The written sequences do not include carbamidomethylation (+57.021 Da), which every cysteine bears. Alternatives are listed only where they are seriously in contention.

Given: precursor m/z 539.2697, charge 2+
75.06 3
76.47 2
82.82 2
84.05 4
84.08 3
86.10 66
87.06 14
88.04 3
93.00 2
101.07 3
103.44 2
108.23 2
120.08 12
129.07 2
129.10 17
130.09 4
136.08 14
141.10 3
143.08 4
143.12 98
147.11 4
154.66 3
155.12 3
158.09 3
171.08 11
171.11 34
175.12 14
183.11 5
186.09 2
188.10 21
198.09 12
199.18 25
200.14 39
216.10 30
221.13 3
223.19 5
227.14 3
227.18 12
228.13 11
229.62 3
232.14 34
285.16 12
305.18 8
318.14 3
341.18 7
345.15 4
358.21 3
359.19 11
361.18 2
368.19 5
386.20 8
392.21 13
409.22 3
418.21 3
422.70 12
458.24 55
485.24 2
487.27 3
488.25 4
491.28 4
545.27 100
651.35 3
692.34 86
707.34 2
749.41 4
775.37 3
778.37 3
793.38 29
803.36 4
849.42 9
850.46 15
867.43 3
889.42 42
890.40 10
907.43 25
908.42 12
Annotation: 175.12 (y1+ +R), 232.14 (y2+ +G), 361.18 (y3+ +E), 458.24 (y4+ +P), 545.27 (y5+ +S), 692.34 (y6+ +F), 793.38 (y7+ +T), 907.43 (y8+ +N), 171.11 (b2+ +GI), 285.16 (b3+ +N), 386.20 (b4+ +T), 158.09 (y1-NH3+), 775.37 (y7-H2O+), 889.42 (y8-H2O+), 890.40 (y8-NH3+), 368.19 (b4-H2O+), 143.12 (a2+), 358.21 (a4+), 188.10 (internal NT-CO), 198.09 (internal NT-H2O), 200.14 (internal IN-CO), 216.10 (internal NT), 228.13 (internal IN), 84.05 (immonium E-H2O), 86.10 (immonium L/I), 87.06 (immonium N), 120.08 (immonium F)
Possible sequences:
- GINTFSPEGR, probability 99%
PTMs: none
Molecular formula: C46H72N14O16
Calculated mass: 1076.5251 Da
Precursor mass error: -0.2 ppm
Cleavages seen: 8 of 9
Protein: Proteasome subunit alpha type (BJF96_g149, A0A444S5Q9)
Protein positions: 11-20
Precursor neutral mass: 1076.525 Da

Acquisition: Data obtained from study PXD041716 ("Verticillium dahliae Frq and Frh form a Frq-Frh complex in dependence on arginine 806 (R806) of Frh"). The biological material was derived from Verticillium dahliae JR2. Experimental condition: strain: JR2; material: mycelium; medium: simulated xylem medium; time: 2 days; extract: GFP pull-down eluate. Proteins were subjected to digestion with trypsin. Spectrometer: Q Exactive HF. Fragments with a clear isotope pattern were recalculated as singly charged ions.